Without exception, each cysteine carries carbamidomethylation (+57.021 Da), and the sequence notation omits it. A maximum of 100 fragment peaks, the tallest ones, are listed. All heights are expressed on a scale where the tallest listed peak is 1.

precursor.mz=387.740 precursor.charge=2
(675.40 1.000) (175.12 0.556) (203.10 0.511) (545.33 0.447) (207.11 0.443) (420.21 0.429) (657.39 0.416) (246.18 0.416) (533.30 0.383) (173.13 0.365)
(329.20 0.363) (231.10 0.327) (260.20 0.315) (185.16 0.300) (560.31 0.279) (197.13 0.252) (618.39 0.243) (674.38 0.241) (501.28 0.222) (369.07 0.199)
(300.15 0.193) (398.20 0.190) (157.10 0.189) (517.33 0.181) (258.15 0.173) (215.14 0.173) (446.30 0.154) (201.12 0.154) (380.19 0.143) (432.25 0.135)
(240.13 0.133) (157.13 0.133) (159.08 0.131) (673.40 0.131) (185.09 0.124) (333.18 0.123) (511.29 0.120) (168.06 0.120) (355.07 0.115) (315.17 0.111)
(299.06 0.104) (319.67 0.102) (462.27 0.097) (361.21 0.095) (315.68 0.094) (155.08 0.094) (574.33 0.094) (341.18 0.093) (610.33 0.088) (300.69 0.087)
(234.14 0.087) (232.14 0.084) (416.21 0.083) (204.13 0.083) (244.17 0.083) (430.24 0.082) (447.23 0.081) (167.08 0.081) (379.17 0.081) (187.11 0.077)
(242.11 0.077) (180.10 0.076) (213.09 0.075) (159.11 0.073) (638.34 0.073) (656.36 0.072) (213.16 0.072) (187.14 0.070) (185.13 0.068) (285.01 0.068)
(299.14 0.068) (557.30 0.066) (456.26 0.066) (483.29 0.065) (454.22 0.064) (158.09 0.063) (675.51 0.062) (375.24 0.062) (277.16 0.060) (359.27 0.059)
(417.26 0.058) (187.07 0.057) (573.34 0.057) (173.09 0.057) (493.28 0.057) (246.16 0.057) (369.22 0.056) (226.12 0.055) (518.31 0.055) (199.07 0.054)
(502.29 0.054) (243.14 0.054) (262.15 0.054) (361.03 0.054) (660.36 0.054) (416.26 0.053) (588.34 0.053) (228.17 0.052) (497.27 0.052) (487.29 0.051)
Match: VGTASVIK (confidence 0.99)
Modified residues: none
Molecular formula: C34H63N9O11
Calculated mass: 773.4647 Da
Matched intensity: 26%
Cleavages seen: 6 of 7
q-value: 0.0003
Measured neutral mass: 773.465 Da
Ions assigned:
y(2) +IK: 260.20
y(3) +V: 359.27
y(4) +S: 446.30
y(5) +A: 517.33
y(6) +T: 618.39
y(7) +G: 675.40
b(2) +VG: 157.10
b(3) +T: 258.15
b(5) +AS: 416.21
y(4)-NH3++: 215.14
y(6)-H2O++: 300.69
y(7)-H2O: 657.39
y(7)-H2O++: 329.20
b(3)-H2O: 240.13
b(5)-H2O: 398.20
b(6)-H2O: 497.27

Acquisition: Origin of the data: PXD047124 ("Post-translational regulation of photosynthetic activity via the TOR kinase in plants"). The sample is from Nicotiana benthamiana. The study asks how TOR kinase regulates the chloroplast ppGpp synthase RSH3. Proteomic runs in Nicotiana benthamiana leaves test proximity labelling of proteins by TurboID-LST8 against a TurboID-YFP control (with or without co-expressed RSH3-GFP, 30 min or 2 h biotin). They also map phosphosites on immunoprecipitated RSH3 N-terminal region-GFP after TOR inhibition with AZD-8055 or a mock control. Experimental condition: material: leaf; treatment: biotin labelling; time: 30 min; extract: streptavidin enrichment of biotinylated proteins. Peptides were generated by digestion with trypsin. Measured on Q Exactive (HCD).